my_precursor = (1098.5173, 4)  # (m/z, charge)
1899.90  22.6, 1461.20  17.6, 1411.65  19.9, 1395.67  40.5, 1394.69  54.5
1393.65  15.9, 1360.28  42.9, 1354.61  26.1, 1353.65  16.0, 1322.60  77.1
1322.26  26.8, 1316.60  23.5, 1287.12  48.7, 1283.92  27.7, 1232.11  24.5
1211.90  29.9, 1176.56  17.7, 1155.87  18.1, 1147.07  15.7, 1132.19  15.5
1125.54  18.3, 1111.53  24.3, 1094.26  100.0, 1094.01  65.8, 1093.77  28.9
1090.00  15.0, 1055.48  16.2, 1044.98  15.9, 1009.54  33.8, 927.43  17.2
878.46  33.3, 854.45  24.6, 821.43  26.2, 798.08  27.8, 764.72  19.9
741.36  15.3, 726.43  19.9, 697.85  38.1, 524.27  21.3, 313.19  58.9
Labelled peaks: 1111.53 = y20^2; 741.36 = y20^3; 1353.65 = y24^2; 1211.90 = y33^3; 1283.92 = y35^3; 1322.26 = y36^3; 313.19 = b3; 524.27 = b5-NH3; 1093.77 = p-H2O^4; 1094.01 = p-NH3^4; 1094.26 = p-NH3^4 iso1; 1322.60 = y36^3 iso1
Sequence: QALLDSEGNADIDQVDNLQEGPSKPVHSSTNYDDAMQFLK with an M+1 precursor
Estimated probability: 50%
Other candidates: none found

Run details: Sample species: Homo sapiens. The sample: strain: U2OS; treatment: hydroxyurea; time: 2 h; extract: His10-SUMO-2 conjugate purification (denaturing). The proteins had been digested by trypsin. Acquired with HCD fragmentation.